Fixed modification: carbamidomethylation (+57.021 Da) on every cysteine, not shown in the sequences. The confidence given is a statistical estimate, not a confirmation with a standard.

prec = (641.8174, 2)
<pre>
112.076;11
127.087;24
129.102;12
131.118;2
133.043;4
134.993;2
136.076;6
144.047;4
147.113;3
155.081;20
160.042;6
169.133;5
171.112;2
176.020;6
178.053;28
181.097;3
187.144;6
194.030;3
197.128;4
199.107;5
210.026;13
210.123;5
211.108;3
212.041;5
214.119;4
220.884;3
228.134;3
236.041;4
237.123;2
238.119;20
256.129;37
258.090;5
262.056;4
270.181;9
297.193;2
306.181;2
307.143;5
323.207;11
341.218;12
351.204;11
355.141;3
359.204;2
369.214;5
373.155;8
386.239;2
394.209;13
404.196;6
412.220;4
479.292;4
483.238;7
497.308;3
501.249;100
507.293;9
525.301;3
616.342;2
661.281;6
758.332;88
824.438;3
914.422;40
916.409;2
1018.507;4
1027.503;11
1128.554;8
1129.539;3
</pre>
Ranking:
1. GPTIK[Formyl]PCPPCK	fairly high
Mods: formylation on K5
Matched intensity: 71%
Neutral mass: 1281.620 Da
Fragment annotation: [(501.249, "y4"), (758.332, "y6"), (914.422, "y7"), (256.129, "b3"), (127.087, "a2"), (155.081, "b2"), (238.119, "b3-H2O"), (341.218, "a4"), (129.102, "y1-H2O"), (1027.503, "y8"), (351.204, "b4-H2O"), (270.181, "internal-IK[Formyl]"), (507.293, "b5-H2O"), (1128.554, "y9"), (483.238, "y4-H2O"), (661.281, "y5"), (404.196, "y3"), (369.214, "b4"), (258.090, "internal-PC"), (199.107, "internal-PT"), (307.143, "y2"), (133.043, "C(cam) immonium"), (525.301, "b5"), (228.134, "a3"), (181.097, "internal-PT-H2O"), (147.113, "y1"), (497.308, "a5"), (355.141, "internal-PCP"), (171.112, "internal-PT-CO")]

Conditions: Source organism: Homo sapiens. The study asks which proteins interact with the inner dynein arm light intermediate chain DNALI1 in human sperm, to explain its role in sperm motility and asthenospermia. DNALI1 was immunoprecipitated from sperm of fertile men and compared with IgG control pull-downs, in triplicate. Recorded for this sample: material: sperm; treatment: anti-DNALI1 immunoprecipitation; extract: immunoprecipitate, in-gel digest. The protease used was trypsin. Recorded on Orbitrap Fusion. Peaks come from MaxQuant's processed lists, in which most multiply charged fragments are given as 1+.